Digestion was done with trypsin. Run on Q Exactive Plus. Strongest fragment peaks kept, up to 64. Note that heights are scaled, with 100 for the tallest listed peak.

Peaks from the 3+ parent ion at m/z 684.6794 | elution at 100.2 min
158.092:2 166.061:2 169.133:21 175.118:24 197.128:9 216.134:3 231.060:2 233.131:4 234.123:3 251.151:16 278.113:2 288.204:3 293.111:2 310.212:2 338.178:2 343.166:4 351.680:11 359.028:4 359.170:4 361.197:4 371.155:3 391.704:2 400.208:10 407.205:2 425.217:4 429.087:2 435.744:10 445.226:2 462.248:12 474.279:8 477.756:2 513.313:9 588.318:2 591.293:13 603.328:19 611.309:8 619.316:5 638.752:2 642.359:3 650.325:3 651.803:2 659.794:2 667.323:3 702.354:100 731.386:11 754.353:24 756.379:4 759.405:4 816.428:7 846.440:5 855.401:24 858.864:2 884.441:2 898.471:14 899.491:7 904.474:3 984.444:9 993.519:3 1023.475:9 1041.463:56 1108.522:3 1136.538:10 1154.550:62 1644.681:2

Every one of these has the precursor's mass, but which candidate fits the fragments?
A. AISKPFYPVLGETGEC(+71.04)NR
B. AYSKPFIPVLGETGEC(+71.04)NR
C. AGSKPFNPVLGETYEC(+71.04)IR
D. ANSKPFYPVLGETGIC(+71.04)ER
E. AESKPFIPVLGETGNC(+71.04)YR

C.

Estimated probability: 90%
Ions assigned:
* 175.118 = y_1+
* 288.204 = y_2+
* 462.248 = y_3+
* 591.293 = y_4+
* 754.353 = y_5+
* 855.401 = y_6+
* 984.444 = y_7+
* 1041.463 = y_8+
* 1154.550 = y_9+
* 588.318 = b_6+
* 702.354 = b_7+
* 351.680 = b_7++
* 400.208 = b_8++
* 898.471 = b_9+
* 158.092 = y_1-NH3+
* 445.226 = y_3-NH3+
* 1136.538 = y_9-H2O+
* 667.323 = y_11-NH3++
* 343.166 = b_7-NH3++
* 169.133 = int PV-CO
* 197.128 = int PV
* 216.134 = int SK
* 293.111 = int YE
* 310.212 = int PVL
* 359.170 = int PFN